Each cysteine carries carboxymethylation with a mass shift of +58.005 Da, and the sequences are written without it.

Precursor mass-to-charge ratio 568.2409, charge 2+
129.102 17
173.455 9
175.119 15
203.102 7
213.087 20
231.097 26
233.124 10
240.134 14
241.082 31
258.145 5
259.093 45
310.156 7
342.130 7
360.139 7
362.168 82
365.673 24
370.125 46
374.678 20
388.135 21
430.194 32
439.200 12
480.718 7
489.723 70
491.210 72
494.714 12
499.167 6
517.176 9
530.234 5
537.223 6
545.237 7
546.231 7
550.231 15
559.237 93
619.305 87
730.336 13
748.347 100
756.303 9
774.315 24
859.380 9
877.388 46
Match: no peptide assigned

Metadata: The material is from Mus musculus. Proteolysis: trypsin. Which instrument? Orbitrap Fusion.